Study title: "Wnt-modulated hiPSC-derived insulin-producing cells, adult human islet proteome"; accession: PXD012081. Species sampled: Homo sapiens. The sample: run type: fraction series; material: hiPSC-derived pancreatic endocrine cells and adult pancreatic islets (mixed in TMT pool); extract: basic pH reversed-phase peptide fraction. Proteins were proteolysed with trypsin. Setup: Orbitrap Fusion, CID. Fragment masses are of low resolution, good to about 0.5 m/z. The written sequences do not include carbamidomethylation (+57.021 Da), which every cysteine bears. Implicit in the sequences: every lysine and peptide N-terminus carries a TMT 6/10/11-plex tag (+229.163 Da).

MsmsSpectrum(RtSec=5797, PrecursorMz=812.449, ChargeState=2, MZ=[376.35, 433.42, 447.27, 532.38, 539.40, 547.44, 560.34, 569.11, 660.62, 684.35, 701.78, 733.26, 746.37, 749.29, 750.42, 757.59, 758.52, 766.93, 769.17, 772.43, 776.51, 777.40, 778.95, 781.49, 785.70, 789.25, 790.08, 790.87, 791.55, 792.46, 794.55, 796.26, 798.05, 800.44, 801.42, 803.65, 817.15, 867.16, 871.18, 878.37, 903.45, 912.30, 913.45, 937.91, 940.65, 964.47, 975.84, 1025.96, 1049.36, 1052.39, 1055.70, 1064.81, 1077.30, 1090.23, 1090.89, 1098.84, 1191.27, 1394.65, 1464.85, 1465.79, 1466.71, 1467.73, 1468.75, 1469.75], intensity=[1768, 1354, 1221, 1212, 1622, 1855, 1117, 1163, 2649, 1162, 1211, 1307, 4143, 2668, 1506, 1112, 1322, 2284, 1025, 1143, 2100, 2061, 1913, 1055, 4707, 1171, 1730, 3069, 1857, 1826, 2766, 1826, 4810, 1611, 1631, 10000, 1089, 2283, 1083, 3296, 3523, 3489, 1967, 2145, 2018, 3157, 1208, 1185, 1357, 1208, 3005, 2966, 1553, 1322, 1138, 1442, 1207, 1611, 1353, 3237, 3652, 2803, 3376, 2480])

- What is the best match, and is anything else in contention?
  {"GCLGEAFLNGK": "confident, 99%"}

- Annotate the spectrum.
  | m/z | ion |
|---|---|
| 803.65 | precursor-H2O++ |
| 746.37 | b5 |
| 878.37 | y6 |
| 964.47 | b7 |
| 1064.81 | y8 |
| 660.62 | y4 or y10-H2O++ |
| 547.44 | y3 |
| 376.35 | y1 |
| 433.42 | y2 |
| 447.27 | b2 |
| 532.38 | a3 |
| 560.34 | b3 |

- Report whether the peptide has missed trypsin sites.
  No site was missed.

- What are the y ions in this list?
  y1, y2, y3, y6 and y8.

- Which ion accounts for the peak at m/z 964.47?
  Peak at m/z 964.47, assigned b7: the first 7 residues (GCLGEAF), charge 1+.